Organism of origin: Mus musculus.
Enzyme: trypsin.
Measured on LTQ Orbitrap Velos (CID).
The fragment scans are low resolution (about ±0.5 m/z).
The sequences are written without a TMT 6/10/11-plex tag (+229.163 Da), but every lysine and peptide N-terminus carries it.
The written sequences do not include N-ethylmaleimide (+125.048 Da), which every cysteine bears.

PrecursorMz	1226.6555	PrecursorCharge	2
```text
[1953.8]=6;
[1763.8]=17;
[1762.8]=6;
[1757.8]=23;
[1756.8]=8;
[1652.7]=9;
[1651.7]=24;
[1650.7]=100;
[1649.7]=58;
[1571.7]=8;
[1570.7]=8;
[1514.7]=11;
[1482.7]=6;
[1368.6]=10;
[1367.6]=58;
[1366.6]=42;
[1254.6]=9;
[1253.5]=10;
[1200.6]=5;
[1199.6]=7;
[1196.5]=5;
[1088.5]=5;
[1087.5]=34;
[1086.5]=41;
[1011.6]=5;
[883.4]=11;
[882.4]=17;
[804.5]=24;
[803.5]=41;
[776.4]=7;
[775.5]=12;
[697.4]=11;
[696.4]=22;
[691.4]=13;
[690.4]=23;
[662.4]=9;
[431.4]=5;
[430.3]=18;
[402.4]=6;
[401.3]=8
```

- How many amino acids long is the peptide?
  Residues: 21.

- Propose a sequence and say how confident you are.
  SLPYLPADIGNAEGEPVVPER
Probability: 0.99

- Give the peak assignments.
  401.3: y3; 430.3: b2; 431.4: b2 iso1; 662.4: a4; 690.4: b4; 691.4: b4 iso1; 696.4: y6; 697.4: y6 iso1; 775.5: a5; 803.5: b5; 804.5: b5 iso1; 882.4: y8; 883.4: y8 iso1; 1011.6: y9; 1086.5: b8; 1087.5: b8 iso1; 1196.5: y11; 1199.6: b9; 1200.6: b9 iso1; 1253.5: y12; 1254.6: y12 iso1; 1366.6: y13; 1570.7: b13; 1571.7: b13 iso1; 1649.7: y16; 1756.8: b15; 1762.8: y17

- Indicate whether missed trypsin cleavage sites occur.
  It has none.

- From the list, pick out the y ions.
  y3, y6, y8, y9, y11, y12, y13, y16 and y17.

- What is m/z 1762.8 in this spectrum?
  The peak at m/z 1762.8 comes from y17, that is, the last 17 residues (LPADIGNAEGEPVVPER), charge 1+.